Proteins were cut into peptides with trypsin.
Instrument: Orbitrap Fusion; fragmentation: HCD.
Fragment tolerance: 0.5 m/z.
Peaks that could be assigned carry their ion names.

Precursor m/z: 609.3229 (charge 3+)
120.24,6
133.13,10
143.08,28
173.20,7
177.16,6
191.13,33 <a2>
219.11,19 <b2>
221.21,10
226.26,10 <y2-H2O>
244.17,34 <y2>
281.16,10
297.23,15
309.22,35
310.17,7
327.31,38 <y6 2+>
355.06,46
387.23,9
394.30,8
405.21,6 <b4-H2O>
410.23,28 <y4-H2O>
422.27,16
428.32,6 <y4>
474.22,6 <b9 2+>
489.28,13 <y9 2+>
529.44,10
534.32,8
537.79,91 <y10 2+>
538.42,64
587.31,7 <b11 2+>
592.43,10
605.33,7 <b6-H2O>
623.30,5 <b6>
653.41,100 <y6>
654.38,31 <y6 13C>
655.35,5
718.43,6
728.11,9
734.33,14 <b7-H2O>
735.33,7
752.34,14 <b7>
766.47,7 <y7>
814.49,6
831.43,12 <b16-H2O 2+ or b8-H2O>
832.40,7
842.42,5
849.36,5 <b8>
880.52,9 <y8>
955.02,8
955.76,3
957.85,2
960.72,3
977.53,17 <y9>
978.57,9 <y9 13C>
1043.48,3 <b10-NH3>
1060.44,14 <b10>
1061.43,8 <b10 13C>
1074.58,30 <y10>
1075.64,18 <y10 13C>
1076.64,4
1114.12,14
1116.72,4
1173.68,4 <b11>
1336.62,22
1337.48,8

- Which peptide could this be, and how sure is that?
  SMFGSLEPPNIPQALPK
Estimated confidence: confident, 99%
Could also be: -

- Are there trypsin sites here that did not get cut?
  Zero missed sites.

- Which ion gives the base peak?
  m/z 653.41, ion y6, the last 6 residues (PQALPK), charge 1+.

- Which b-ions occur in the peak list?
  b2, b6, b7, b8, b9, b10 and b11.